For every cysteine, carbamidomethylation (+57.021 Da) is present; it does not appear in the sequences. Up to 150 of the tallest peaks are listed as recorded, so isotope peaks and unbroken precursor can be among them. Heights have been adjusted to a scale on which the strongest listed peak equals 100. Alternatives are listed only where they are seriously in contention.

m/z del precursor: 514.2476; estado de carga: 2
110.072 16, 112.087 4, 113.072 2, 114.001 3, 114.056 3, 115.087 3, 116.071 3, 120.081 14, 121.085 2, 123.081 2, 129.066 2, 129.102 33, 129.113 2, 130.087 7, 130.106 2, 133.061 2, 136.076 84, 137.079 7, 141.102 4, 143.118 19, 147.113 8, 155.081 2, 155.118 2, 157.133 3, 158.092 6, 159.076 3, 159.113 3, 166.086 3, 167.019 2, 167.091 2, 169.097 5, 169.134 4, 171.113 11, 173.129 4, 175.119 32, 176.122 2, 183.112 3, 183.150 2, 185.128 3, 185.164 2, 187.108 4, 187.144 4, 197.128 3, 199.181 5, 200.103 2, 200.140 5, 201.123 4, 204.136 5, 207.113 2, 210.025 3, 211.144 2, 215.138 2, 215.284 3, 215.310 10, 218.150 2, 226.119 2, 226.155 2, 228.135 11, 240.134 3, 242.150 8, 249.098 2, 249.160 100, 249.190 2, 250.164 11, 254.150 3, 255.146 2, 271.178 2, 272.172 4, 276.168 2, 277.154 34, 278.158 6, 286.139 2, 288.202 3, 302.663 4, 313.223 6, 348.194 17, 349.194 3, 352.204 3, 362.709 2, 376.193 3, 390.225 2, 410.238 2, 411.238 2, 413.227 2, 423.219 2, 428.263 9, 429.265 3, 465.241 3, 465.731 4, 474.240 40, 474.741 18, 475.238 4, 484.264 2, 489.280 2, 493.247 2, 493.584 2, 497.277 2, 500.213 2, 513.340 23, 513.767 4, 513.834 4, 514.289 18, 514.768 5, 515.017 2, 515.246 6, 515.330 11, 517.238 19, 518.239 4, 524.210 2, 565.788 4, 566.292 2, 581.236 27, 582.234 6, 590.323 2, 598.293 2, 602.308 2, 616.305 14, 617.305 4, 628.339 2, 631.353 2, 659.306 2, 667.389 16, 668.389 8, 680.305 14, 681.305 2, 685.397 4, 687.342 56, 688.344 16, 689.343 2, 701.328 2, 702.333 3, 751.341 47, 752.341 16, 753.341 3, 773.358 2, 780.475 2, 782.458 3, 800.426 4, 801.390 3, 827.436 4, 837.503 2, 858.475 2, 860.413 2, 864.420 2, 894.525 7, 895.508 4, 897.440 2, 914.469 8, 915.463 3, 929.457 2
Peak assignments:
249.160,a2
136.076,Y immonium
687.342,y7-CH4SO
751.341,y7
277.154,b2
175.119,y1
581.236,y5
143.118,internal-AV-CO
517.238,y5-CH4SO
348.194,b3
688.344,y7-CH4SO M+1
752.341,y7 M+1
680.305,y6
616.305,y6-CH4SO
171.113,internal-AV
250.164,a2 M+1
228.135,internal-AVG
137.079,Y immonium M+1
278.158,b2 M+1
582.234,y5 M+1
158.092,y1-NH3
518.239,y5-CH4SO M+1
112.087,R-NH3 immonium
800.426,y8-CH4SO
617.305,y6-CH4SO M+1
157.133,internal-IA-CO
185.128,internal-IA
753.341,y7 M+2
349.194,b3 M+1
524.210,y4
176.122,y1 M+1
129.113,R immonium
864.420,y8
681.305,y6 M+1
689.343,y7-CH4SO M+2
Interpretation: YIAVGSM(+15.99)DR
P(correct): 99%
Modified residues: oxidation on M7; Elemental formula: C43H70N12O15S; Calculated mass: 1026.4804 Da; Precursor mass error: +0.2 ppm; Share of listed intensity explained: 53%; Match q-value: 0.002; Protein match: Pre-mRNA-processing factor 19 (LOC100829617, I1I4J3); Protein positions: 497-505; Taxon: Brachypodium distachyon; Order taken from the database: S6-D8

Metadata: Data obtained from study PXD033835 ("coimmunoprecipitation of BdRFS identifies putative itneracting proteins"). Sample organism: Brachypodium distachyon. Experimental condition: material: leaf; health: healthy; extract: co-immunoprecipitation eluate, in-gel trypsin digest. Enzyme: trypsin. Spectra from Q Exactive HF, fragmentation method HCD.